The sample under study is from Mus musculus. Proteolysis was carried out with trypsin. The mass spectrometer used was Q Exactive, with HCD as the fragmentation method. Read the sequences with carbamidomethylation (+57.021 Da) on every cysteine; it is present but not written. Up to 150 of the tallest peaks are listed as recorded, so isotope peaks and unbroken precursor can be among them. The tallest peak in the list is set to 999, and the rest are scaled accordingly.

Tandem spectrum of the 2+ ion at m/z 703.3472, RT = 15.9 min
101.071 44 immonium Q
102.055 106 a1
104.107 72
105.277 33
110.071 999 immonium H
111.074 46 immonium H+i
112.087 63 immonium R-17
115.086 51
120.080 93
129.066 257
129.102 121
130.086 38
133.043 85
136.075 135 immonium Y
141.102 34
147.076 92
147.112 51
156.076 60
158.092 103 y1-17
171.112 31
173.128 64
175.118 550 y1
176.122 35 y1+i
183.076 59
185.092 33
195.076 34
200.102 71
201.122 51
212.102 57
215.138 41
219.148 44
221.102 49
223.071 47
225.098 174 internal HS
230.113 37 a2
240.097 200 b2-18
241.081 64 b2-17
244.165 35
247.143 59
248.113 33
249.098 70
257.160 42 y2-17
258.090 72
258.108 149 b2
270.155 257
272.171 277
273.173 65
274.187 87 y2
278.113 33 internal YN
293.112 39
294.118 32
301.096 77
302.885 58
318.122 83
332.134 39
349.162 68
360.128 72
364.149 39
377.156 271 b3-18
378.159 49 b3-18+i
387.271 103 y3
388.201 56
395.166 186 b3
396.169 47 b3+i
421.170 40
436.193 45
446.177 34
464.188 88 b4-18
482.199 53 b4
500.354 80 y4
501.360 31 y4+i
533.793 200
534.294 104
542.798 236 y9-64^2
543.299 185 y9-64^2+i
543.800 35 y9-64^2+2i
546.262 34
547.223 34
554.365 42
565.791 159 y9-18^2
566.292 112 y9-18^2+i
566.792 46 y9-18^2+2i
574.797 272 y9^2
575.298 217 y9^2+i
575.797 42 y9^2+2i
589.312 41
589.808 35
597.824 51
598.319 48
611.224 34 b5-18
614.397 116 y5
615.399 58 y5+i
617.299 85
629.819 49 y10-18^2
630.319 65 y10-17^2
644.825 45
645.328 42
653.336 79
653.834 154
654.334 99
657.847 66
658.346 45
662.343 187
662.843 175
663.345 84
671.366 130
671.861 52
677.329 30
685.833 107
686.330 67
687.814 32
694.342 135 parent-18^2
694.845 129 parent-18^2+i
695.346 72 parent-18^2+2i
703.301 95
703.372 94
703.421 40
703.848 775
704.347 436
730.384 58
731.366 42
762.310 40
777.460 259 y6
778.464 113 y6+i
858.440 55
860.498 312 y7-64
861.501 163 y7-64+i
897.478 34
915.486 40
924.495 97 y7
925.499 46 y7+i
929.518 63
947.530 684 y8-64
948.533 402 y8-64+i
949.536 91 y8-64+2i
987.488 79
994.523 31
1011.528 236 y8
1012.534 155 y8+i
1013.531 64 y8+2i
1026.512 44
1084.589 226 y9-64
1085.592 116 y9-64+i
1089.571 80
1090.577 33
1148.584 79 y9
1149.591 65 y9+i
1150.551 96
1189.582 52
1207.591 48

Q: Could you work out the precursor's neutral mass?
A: With 1.00728 as the proton mass, (m/z − 1.00728) × 2 = 1404.680 Da.

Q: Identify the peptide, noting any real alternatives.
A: EQHSM[Oxidation]YNLLVR (confidence 0.99)

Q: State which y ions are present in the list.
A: y1, y2, y3, y4, y5, y6, y7, y8 and y9.

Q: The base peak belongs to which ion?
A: m/z 110.071, ion immonium H, the immonium ion of histidine.